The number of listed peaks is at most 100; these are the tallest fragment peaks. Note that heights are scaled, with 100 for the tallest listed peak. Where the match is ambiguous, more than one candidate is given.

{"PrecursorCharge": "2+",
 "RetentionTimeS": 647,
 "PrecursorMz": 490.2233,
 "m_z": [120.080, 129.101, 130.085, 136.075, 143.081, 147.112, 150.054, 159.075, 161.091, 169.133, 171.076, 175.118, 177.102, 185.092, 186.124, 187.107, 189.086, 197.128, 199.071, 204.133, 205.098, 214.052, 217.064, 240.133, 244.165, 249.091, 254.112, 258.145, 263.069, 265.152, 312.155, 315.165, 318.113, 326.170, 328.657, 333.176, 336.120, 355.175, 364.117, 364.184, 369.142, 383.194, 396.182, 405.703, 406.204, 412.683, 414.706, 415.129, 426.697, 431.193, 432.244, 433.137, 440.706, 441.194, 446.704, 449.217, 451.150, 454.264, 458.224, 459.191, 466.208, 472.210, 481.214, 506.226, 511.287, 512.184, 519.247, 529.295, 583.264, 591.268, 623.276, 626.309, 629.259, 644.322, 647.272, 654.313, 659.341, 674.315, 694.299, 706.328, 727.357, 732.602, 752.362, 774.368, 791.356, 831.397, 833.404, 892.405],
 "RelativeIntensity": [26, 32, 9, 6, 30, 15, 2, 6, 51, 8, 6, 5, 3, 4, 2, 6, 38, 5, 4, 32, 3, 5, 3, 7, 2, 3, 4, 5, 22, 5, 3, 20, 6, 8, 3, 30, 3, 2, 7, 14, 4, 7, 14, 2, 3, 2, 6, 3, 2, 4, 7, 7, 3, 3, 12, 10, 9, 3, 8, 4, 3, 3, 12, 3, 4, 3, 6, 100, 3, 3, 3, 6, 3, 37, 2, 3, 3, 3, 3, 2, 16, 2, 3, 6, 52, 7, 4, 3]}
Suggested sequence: STM[+15.9949]DPVE[+57.0215]K (likely, 75%); alternatively something unlisted (unlikely, 25%)
Precursor neutral mass: 978.432 Da
Peaks accounted for: 529.295 y4; 791.356 y6; 161.091 a2; 189.086 b2; 644.322 y5; 129.101 y1-H2O; 333.176 y2; 263.069 int(M[+15.9949]D); 315.165 y2-H2O; 727.357 y6-CH4SO; 147.112 y1; 364.184 y6-CH4SO^2+; 396.182 y6^2+; 446.704 y7^2+; 481.214 prec-H2O^2+; 130.085 y1-NH3; 451.150 b4; 458.224 prec-CH4SO^2+; 169.133 int(PV-CO); 383.194 int(PVE[+57.0215]); 432.244 y3; 364.117 int(TM[+15.9949]D); 433.137 b4-H2O; 171.076 b2-H2O; 318.113 b3-H2O; 414.706 y7-CH4SO^2+; 626.309 y5-H2O; 197.128 int(PV); 265.152 y4^2+; 511.287 y4-H2O; 459.191 int(M[+15.9949]DPV); 336.120 b3; 629.259 b6-H2O; 892.405 y7; 249.091 int(TM[+15.9949]); 312.155 int(DPV); 647.272 b6

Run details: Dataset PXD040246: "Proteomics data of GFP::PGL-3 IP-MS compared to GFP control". Sample organism: Caenorhabditis elegans. Sample details: material: embryos; treatment: heat stress (26 °C); extract: GFP-Trap immunoprecipitation. Protease used: trypsin. Mass spectrometer: Orbitrap Exploris 480. Fragmentation method: HCD.